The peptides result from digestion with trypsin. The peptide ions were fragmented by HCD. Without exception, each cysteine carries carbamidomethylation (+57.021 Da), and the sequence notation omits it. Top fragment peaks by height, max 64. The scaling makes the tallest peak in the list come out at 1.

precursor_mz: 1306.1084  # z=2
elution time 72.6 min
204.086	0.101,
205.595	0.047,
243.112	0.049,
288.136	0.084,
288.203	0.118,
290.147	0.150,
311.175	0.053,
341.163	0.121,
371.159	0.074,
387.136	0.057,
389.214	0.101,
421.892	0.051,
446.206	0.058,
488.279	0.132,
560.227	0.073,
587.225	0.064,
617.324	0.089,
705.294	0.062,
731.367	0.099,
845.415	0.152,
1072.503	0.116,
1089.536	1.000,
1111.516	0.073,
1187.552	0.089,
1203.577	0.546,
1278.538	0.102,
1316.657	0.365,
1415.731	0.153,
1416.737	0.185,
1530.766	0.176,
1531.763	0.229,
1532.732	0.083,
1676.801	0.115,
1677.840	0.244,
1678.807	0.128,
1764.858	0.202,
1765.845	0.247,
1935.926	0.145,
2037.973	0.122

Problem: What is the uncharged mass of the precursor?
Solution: 2610.202 Da; that is (m/z − 1.00728) times 2.

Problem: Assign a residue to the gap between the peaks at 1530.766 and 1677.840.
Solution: The spacing comes out at 147.074. That corresponds to phenylalanine (F), residue mass 147.068.

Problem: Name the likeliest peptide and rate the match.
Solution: WTASETGNSFDVLNPFNNEVVDR - 99%

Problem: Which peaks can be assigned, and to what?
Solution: 290.15 is y2, 389.21 is y3, 488.28 is y4, 617.32 is y5, 731.37 is y6, 845.42 is y7, 1089.54 is y9, 1203.58 is y10, 1316.66 is y11, 1415.73 is y12, 1530.77 is y13, 1677.84 is y14, 1764.86 is y15, 1935.93 is y17, 288.14 is b2, 446.21 is b4, 1072.50 is y9-NH3, 341.16 is b3-H2O, 1278.54 is b12-NH3, 1416.74 is y12 isotope, 1531.76 is y13 isotope

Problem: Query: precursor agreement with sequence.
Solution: Referenced to the computed m/z of 1306.1066, the error is +1.4 ppm.

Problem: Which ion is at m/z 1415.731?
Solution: The peak at m/z 1415.731 is y12: the last 12 residues (VLNPFNNEVVDR), charge 1+.

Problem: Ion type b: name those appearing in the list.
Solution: b2 and b4.